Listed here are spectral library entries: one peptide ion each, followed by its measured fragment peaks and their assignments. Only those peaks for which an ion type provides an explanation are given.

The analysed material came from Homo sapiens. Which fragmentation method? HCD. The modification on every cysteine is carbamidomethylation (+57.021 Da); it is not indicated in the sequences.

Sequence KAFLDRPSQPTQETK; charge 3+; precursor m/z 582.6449
809.413	100 y14(2+)
773.898	87 y13(2+)
129.103	82 y1-H2O
248.161	34 y2
576.972	34 parent-NH3(3+)
700.367	31 y12(2+)
749.888	16 b13(2+)
703.364	16 y6
643.819	15 y11(2+)
586.306	15 y10(2+)
147.112	15 y1
685.363	13 b12(2+)
800.413	13 b14(2+)
800.905	7 y14-NH3(2+)
1015.508	6 y9
120.081	6 immonium F
130.086	5 y1-NH3
764.895	5 y13-H2O(2+)
200.140	5 b2
456.211	4 int PTQE
359.194	4 y3-H2O
327.167	4 int QPT
183.113	3 b2-NH3
219.114	3 int AF
230.153	3 y2-H2O
Confidence in the match: 0.99